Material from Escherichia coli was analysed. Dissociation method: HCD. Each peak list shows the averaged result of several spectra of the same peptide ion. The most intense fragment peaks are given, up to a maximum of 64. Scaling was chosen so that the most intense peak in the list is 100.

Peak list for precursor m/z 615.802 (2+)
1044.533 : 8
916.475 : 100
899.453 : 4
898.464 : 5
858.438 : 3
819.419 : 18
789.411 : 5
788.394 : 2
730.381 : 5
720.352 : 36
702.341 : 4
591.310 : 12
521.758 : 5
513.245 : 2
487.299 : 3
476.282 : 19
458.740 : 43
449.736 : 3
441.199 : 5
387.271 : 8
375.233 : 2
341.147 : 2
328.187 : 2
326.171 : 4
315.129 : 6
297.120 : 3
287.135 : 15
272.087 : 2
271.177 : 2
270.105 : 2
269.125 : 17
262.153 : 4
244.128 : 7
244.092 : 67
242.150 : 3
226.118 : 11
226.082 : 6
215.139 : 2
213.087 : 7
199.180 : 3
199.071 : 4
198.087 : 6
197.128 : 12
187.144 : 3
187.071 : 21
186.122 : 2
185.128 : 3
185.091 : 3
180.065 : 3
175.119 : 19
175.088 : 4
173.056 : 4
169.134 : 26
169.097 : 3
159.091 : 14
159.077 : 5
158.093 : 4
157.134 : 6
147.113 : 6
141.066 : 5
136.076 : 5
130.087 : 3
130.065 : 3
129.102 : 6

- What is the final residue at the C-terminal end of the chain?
  That is arginine (R).

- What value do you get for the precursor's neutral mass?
  That works out to 1229.589 Da: (m/z − 1.00728) × 2.

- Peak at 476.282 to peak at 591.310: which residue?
  The distance between the peaks is 115.028, which fits the residue mass of aspartate (D), 115.027.

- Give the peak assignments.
  * 158.093 = y1-NH3
* 159.077 = a2
* 169.097 = internal-AP
* 169.134 = internal-PV-CO
* 173.056 = internal-DG
* 175.119 = y1
* 187.071 = b2
* 187.144 = internal-TL-CO
* 197.128 = internal-PV
* 215.139 = internal-TL
* 226.082 = b3-H2O
* 226.118 = internal-GAP
* 244.092 = b3
* 262.153 = y2
* 287.135 = a4
* 297.120 = b4-H2O
* 315.129 = b4
* 326.171 = internal-PVE
* 341.147 = internal-DGAP
* 375.233 = y3
* 441.199 = internal-PVED
* 449.736 = y8-H2O(2+)
* 458.740 = y8(2+)
* 476.282 = y4
* 591.310 = y5
* 702.341 = y6-H2O
* 720.352 = y6
* 819.419 = y7
* 898.464 = y8-H2O
* 899.453 = y8-NH3
* 916.475 = y8
* 1044.533 = y10

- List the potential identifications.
  1) ADGAPVEDTLSR - very high